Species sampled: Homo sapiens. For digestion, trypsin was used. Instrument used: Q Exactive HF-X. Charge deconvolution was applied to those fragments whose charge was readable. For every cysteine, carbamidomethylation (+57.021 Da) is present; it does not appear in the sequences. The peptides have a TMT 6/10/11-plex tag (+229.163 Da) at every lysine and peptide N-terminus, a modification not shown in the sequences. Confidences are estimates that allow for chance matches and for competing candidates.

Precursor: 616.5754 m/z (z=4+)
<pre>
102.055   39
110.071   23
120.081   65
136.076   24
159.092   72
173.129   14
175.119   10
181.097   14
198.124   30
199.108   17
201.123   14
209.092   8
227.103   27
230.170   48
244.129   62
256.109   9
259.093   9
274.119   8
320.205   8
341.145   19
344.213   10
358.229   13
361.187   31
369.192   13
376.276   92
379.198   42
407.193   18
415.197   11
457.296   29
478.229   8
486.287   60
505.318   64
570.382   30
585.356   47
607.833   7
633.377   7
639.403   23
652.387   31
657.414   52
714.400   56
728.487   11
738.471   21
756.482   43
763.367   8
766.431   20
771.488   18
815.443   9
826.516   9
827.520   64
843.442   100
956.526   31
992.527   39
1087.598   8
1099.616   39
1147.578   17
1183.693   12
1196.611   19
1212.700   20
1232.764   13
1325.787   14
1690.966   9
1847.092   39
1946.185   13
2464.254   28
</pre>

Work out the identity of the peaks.
376.276 (y(1) +K); 505.318 (y(2) +E); 652.387 (y(3) +F); 766.431 (y(4) +N); 992.527 (y(6) +PE); 358.229 (b(2) +GA); 486.287 (b(3) +Q); 585.356 (b(4) +V); 714.400 (b(5) +E); 843.442 (b(6) +E); 956.526 (b(7) +I); 815.443 (a(6)); 341.145 (int. PEN); 102.055 (E immonium); 120.081 (F immonium); 159.092 (W immonium); 230.170 (whole tag)

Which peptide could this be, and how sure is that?
GAQVEEIWSLEPENFEK (confidence 99%)

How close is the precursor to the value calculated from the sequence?
Theory gives m/z 616.5757; the error is then -0.4 ppm.